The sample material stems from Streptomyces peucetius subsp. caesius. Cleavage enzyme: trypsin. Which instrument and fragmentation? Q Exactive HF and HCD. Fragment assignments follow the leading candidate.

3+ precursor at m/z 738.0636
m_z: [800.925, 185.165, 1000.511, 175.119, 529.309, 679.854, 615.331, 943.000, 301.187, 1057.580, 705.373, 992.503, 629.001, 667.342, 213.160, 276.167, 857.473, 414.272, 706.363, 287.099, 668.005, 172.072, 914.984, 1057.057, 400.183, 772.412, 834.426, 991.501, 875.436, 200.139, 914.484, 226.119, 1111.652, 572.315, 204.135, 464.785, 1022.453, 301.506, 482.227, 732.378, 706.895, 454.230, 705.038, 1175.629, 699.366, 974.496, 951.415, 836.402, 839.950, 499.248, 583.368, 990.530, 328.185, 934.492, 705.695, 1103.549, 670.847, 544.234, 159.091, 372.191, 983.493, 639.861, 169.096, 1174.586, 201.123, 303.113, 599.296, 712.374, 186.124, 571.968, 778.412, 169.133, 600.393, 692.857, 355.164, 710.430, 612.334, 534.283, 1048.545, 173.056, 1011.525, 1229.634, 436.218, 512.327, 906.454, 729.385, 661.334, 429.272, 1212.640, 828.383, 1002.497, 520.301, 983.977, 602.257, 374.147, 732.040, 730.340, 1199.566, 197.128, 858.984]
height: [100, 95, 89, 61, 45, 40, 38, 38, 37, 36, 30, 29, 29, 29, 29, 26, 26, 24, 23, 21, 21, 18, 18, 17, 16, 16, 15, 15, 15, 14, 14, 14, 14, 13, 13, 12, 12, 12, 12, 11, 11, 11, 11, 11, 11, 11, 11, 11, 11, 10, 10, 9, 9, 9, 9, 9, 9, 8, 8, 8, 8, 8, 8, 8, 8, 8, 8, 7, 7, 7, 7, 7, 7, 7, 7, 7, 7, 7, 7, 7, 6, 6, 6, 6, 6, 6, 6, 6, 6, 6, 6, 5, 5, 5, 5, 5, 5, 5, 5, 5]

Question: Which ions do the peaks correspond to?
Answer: 175.119 y1 +R, 600.393 y5, 429.272 y8(2+) +TGV, 464.785 y9(2+) +A, 529.309 y10(2+) +E, 615.331 y12(2+) +GD, 679.854 y13(2+) +E, 772.412 y14(2+) +K[+57.0215], 800.925 y15(2+) +G, 857.473 y16(2+) +L, 914.484 y17(2+) +N, 943.000 y18(2+) +G, 629.001 y18(3+), 1000.511 y19(2+) +D, 667.342 y19(3+), 1057.057 y20(2+) +L, 705.038 y20(3+), 213.160 b2 +VL, 328.185 b3 +D, 499.248 b5 +GN, 612.334 b6 +L, 512.327 y4-17, 583.368 y5-17, 520.301 y10-18(2+), 1212.640 y12-17, 670.847 y13-18(2+), 934.492 y18-17(2+), 991.501 y19-18(2+), 1048.545 y20-17(2+), 482.227 b5-17, 185.165 a2, 732.378 p-17(3+), 172.072 int GN, 173.056 int DG, 287.099 int DGN, 400.183 int LDGN, 914.984 y17(2+) isotope

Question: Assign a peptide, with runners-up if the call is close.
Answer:
  VLDGNLGK[+57.0215]EGDEATGVAVVRR (90%)